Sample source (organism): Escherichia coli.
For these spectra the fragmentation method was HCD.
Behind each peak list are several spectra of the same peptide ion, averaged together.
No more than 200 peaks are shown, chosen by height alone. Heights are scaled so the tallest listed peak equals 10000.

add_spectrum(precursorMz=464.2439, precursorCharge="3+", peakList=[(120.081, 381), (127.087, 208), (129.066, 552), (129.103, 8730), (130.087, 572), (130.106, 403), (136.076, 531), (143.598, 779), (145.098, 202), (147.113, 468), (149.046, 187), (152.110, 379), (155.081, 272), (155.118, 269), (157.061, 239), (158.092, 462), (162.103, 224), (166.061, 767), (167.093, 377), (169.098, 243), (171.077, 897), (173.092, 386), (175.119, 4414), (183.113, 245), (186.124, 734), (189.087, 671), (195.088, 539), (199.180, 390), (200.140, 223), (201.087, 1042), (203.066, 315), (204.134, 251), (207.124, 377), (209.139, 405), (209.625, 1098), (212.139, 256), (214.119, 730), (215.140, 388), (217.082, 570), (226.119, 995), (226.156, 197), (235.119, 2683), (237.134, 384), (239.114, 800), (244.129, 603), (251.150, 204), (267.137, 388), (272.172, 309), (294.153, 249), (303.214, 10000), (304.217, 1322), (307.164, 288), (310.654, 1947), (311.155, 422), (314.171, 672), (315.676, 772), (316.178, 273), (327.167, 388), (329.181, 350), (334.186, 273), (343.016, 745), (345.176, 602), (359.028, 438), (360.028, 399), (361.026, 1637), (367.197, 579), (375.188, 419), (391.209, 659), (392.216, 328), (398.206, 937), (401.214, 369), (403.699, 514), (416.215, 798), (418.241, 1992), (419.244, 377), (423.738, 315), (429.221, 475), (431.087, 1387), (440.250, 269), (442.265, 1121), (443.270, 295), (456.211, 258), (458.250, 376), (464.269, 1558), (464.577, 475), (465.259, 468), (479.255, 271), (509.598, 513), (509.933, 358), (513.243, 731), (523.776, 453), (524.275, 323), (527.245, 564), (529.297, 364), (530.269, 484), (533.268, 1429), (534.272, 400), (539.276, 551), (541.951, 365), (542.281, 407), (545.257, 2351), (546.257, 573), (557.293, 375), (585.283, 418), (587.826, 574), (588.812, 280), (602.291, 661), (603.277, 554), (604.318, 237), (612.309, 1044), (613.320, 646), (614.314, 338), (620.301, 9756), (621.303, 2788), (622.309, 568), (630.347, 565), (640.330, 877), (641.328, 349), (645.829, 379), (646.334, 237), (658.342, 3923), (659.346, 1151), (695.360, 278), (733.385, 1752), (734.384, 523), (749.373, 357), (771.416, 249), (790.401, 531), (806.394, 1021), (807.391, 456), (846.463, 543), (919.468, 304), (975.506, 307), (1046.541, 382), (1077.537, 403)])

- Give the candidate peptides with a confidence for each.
  TDKAELISDDKR
Estimated confidence: near certain, 99%

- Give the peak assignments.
  175.119 (y1) | 303.214 (y2) | 152.110 (y2²⁺) | 418.241 (y3) | 209.625 (y3²⁺) | 533.268 (y4) | 267.137 (y4²⁺) | 620.301 (y5) | 310.654 (y5²⁺) | 733.385 (y6) | 367.197 (y6²⁺) | 846.463 (y7) | 423.738 (y7²⁺) | 975.506 (y8) | 1046.541 (y9) | 523.776 (y9²⁺) | 587.826 (y10²⁺) | 392.216 (y10³⁺) | 217.082 (b2) | 345.176 (b3) | 173.092 (b3²⁺) | 416.215 (b4) | 545.257 (b5) | 658.342 (b6) | 158.092 (y1-NH3) | 143.598 (y2-NH3²⁺) | 401.214 (y3-NH3) | 602.291 (y5-H2O) | 603.277 (y5-NH3) | 479.255 (y8-H2O²⁺) | 327.167 (b3-H2O) | 398.206 (b4-H2O) | 527.245 (b5-H2O) | 640.330 (b6-H2O) | 189.087 (a2) | 630.347 (a6) | 200.140 (internal KA) | 201.087 (internal AE) | 203.066 (internal SD) | 244.129 (internal DK) | 314.171 (internal AEL) | 329.181 (internal KAE) | 442.265 (internal KAEL) | 304.217 (y2+i) | 311.155 (y5²⁺+i) | 419.244 (y3+i) | 443.270 (internal KAEL+i) | 524.275 (y9²⁺+i) | 534.272 (y4+i) | 546.257 (b5+i) | 621.303 (y5+i) | 622.309 (y5+2i) | 641.328 (b6-H2O+i) | 659.346 (b6+i) | 734.384 (y6+i)